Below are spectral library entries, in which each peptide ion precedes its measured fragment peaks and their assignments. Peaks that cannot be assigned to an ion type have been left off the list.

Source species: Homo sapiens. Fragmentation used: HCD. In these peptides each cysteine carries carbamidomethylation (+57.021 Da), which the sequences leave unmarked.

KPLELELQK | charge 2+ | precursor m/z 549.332
1) (129.102,51) y(1)-H2O
2) (130.086,12) y(1)-NH3
3) (147.113,22) y(1)
4) (183.149,17) int. PL-CO
5) (208.145,4) b(2)-H2O
6) (209.129,4) b(2)-NH3
7) (211.144,7) int. PL
8) (215.139,8) int. LE-CO
9) (225.122,3) int. LE-H2O
10) (226.155,5) b(2)
11) (242.150,4) int. LQ
12) (243.133,12) int. LE
13) (257.160,4) y(2)-H2O
14) (258.145,17) y(2)-NH3
15) (275.171,5) y(2)
16) (321.226,5) b(3)-H2O
17) (340.187,20) int. PLE
18) (356.218,4) int. LEL
19) (388.257,8) y(3)
20) (485.286,35) y(8)(2+)
21) (540.326,21) p-H2O(2+)
22) (540.821,30) p-NH3(2+)
23) (582.312,22) int. PLELE
24) (630.381,15) y(5)
25) (693.378,6) b(6)-NH3
26) (695.396,15) int. PLELEL
27) (710.403,23) b(6)
28) (759.426,31) y(6)
29) (823.485,27) b(7)
30) (872.502,40) y(7)
31) (951.555,17) b(8)
32) (952.539,7) y(8)-NH3
33) (969.561,100) y(8)
Assignment confidence: 0.99